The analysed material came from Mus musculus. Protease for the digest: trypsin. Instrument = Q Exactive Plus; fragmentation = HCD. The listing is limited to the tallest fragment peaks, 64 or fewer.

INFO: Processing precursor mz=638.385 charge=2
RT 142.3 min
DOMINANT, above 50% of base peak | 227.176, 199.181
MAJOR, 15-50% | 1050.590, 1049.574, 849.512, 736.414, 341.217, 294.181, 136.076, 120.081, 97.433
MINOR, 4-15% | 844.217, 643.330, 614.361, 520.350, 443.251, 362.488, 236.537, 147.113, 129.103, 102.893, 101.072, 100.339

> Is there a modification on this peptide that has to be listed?
No.

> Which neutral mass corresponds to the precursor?
First m/z − 1.00728, then × 2: 1274.755 Da.

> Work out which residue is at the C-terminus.
K = lysine.

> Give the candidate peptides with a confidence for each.
1. LLAEITDLLFK, almost certain, 99%

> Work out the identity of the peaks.
120.081 immonium F | 129.103 y1-H2O | 147.113 y1 | 199.181 a2 | 227.176 b2 | 294.181 y2 | 443.251 int(ITDL) | 520.350 y4 | 736.414 y6 | 849.512 y7 | 1049.574 y9

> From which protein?
Protein zyg-11 homolog A (Zyg11a, A2BFL2), residues 341 to 351.

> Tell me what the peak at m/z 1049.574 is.
The signal at m/z 1049.574 corresponds to y9, namely the last 9 residues (AEITDLLFK), charge 1+.